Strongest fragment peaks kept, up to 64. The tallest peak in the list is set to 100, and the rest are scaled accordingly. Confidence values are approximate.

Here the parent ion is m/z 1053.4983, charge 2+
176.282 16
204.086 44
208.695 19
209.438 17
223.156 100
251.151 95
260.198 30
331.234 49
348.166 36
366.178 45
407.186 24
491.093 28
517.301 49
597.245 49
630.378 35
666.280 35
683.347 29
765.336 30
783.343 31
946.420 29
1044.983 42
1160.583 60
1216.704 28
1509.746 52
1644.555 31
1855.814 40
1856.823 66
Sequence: HIDC(cam)ASVYGNETEIGEALK
Match confidence: very high, 99%
Next best: none close
PTMs: carbamidomethylation on C4
Molecular formula: C89H140N24O33S
Bond coverage: 9 of 18
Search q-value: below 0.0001
Observed mass: 2104.982 Da
Peaks accounted for: 260.198 -> y2, 331.234 -> y3, 517.301 -> y5, 630.378 -> y6, 1160.583 -> y11, 1509.746 -> y14, 1855.814 -> y17, 251.151 -> b2, 366.178 -> b3, 597.245 -> b5, 783.343 -> b7, 946.420 -> b8, 348.166 -> b3-H2O, 765.336 -> b7-H2O, 223.156 -> a2, 1044.983 -> p-NH3²⁺, 1856.823 -> y17 isotope

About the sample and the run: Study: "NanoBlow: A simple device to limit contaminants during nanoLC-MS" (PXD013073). Organism: Mus musculus. Sample details: material: brain tryptic digest; dose: 100 ng peptide injected. The digestion used trypsin. Acquisition details: instrument Q Exactive, fragmentation HCD.